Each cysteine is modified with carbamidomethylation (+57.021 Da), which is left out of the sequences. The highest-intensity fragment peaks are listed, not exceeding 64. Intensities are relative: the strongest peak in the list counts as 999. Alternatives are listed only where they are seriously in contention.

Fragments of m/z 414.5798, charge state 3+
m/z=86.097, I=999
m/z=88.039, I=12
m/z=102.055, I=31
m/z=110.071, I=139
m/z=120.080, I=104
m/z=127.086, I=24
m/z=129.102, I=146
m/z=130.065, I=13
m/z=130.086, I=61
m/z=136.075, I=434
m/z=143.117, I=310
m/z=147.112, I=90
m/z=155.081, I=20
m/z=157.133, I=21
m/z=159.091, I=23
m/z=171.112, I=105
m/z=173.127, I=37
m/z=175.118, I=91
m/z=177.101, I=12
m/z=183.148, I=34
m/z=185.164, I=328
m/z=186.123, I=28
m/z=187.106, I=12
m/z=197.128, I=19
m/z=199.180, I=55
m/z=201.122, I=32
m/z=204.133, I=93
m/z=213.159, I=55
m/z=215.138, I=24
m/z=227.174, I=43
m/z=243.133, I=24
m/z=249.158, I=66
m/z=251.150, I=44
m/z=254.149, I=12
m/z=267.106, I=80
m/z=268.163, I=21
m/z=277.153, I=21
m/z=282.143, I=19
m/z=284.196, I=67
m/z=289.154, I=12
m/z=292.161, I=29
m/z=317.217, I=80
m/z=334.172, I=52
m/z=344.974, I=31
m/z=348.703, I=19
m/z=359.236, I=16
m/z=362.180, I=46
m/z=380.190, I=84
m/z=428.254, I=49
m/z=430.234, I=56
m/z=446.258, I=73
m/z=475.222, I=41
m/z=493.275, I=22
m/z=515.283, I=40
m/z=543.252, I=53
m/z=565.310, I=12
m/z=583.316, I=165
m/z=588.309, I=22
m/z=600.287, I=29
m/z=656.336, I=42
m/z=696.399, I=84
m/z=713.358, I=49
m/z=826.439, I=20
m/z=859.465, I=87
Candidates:
1) VLGLYLHELGK | 99%
PTMs: none; Elemental formula: C59H96N14O15; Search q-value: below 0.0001; Measured neutral mass: 1240.718 Da; Stretches of unproven order: V1-L2, G3-L4
Matched peaks:
- y1 +K, 147.11
- y2 +G, 204.13
- y3 +L, 317.22
- y4 +E, 446.26
- y5 +H, 583.32
- y5++, 292.16
- y6 +L, 696.40
- y6++, 348.70
- y7 +Y, 859.47
- y7++, 430.23
- y9++ +GL, 515.28
- b2 +VL, 213.16
- y1-H2O, 129.10
- y1-NH3, 130.09
- y2-H2O, 186.12
- y2-NH3, 187.11
- y5-H2O, 565.31
- a2, 185.16
- int. LG-CO, 143.12
- int. LG, 171.11
- int. EL-CO, 215.14
- int. EL, 243.13
- int. LY-CO, 249.16
- int. LH, 251.15
- int. HE, 267.11
- int. LY, 277.15
- int. LGL, 284.20
- int. GLY, 334.17
- int. LHE-H2O, 362.18
- int. LHE, 380.19
- int. LHEL, 493.28
- int. YLHE, 543.25
- imm. L/I, 86.10
- imm. E, 102.06
- imm. H, 110.07
- imm. Y, 136.08

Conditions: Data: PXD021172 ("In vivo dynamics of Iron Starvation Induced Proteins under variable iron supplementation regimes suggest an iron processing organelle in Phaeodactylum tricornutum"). Taxonomy: Phaeodactylum tricornutum. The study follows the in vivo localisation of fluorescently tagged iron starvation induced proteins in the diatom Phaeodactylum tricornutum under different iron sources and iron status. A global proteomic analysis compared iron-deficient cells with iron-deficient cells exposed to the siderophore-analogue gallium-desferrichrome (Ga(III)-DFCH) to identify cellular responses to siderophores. Recorded for this sample: material: cells. Digest: trypsin. Source instrument: Q Exactive Plus.